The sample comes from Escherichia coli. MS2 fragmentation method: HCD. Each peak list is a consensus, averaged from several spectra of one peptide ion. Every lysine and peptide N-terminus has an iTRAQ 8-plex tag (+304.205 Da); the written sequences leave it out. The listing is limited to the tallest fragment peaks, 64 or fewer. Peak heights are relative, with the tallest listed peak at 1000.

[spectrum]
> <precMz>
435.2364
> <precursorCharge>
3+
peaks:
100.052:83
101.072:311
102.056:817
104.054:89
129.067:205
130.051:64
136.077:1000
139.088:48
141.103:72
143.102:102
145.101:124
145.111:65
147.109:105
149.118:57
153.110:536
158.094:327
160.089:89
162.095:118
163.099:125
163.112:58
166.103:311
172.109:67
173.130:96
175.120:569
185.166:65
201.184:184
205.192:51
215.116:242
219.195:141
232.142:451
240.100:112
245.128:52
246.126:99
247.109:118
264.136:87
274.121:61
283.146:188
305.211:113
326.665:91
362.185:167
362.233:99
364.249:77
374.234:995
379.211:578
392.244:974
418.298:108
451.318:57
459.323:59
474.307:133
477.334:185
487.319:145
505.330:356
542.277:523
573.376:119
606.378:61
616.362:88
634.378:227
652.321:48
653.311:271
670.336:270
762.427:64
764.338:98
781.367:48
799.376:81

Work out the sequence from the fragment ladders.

The uncharged mass of the precursor at m/z 435.2364 (3+) is 1302.687 Da.

With water plus a proton (19.018) as the starting point, the y ladder from the C-terminus reads:
y1 175.120: +156.102 = R
y2 232.142: +57.022 = G
y3 379.211: +147.069 = F
y4 542.277: +163.066 = Y
y5 670.336: +128.059 = Q
y6 799.376: +129.040 = E
From the final y ion to the whole peptide (MH+): 504.32 = a gap, perhaps L/I + S, or T + V, after taking off the terminal +304.21

The b series is read from the N-terminus and starts from a proton (1.007):
b1 392.244: +391.237 = S with the terminal +304.21
b2 505.330: +113.086 = L/I
b3 634.378: +129.048 = E
b4 762.427: +128.049 = Q

The peptide comes out as SLEQYFGR, calculated mass 1302.688 Da. Caveat: nothing in these steps tells L from I.

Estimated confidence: 99%
Peak annotations:
- 175.120: y_1
- 232.142: y_2
- 379.211: y_3
- 542.277: y_4
- 670.336: y_5
- 799.376: y_6
- 392.244: b_1
- 505.330: b_2
- 634.378: b_3
- 762.427: b_4
- 158.094: y_1-NH3
- 215.116: y_2-NH3
- 362.185: y_3-NH3
- 653.311: y_5-NH3
- 781.367: y_6-H2O
- 487.319: b_2-H2O
- 616.362: b_3-H2O
- 364.249: a_1
- 477.334: a_2
- 606.378: a_3
- 101.072: Q immonium
- 102.056: E immonium
- 136.077: Y immonium
- 305.211: intact tag